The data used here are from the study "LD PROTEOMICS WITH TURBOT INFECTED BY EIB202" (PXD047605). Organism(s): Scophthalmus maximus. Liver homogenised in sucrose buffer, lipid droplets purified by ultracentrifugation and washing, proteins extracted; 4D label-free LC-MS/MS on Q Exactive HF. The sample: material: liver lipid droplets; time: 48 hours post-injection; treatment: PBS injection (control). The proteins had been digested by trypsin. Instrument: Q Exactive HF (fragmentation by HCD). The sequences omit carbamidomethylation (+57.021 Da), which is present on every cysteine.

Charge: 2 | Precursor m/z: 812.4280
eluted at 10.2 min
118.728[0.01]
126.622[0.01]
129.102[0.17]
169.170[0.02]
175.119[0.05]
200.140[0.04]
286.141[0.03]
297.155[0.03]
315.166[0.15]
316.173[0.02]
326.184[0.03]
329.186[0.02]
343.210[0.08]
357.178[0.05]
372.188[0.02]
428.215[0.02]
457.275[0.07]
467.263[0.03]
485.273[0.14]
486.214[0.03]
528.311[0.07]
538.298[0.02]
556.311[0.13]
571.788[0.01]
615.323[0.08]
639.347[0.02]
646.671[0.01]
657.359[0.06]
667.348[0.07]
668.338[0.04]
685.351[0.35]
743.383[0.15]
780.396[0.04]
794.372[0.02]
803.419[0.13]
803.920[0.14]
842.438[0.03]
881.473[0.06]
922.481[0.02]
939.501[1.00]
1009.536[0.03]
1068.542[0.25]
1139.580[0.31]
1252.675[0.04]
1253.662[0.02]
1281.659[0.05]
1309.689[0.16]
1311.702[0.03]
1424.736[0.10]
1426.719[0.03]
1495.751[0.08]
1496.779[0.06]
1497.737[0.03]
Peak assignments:
175.119 → y1
343.210 → y3
615.323 → y6
743.383 → y8
939.501 → y10
1068.542 → y11
1139.580 → y12
1252.675 → y13
1309.689 → y14
1495.751 → y16
200.140 → b2
315.166 → b3
372.188 → b4
485.273 → b5
556.311 → b6
685.351 → b7
881.473 → b9
1009.536 → b11
1281.659 → b14
326.184 → y3-NH3
922.481 → y10-NH3
297.155 → b3-H2O
467.263 → b5-H2O
538.298 → b6-H2O
667.348 → b7-H2O
457.275 → a5
528.311 → a6
657.359 → a7
803.419 → p-H2O 2+
803.920 → p-NH3 2+
286.141 → DGL internal
357.178 → ADGL internal
Ranked matches: {"KADGLAEPVGASGQPAR": 0.99}
Molecular formula: C68H114N22O24 | Monoisotopic mass: 1622.8376 Da | Precursor error: +2.3 ppm | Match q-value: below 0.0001 | Stretches of unproven order: P8-V9, G10-A11, S12-Q14, P15-A16